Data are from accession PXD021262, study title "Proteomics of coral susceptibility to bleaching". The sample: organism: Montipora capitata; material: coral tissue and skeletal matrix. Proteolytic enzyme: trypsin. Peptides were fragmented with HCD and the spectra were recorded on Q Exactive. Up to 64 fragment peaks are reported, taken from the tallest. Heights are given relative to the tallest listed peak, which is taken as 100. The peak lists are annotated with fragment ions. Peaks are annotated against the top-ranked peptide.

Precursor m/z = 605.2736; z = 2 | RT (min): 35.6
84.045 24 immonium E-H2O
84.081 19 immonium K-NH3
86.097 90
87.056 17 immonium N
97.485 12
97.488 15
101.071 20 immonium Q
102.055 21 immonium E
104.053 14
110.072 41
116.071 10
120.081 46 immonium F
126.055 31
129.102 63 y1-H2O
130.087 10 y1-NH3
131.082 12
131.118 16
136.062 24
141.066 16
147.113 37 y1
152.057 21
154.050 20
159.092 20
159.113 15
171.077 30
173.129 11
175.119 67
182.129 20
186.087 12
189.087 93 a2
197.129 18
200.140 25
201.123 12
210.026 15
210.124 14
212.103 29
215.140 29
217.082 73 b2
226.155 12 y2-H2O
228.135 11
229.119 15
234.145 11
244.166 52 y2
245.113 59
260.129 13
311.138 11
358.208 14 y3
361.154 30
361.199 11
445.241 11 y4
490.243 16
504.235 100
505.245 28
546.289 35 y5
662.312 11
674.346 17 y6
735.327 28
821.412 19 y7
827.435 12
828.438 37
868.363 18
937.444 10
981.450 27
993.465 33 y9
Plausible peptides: {"SEGDFQTSNPK": "99%"}
Modified residues: none; Precursor error: +1.4 ppm; Matched intensity: 36%; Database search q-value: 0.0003; Order taken from the database: S1-E2, G3-D4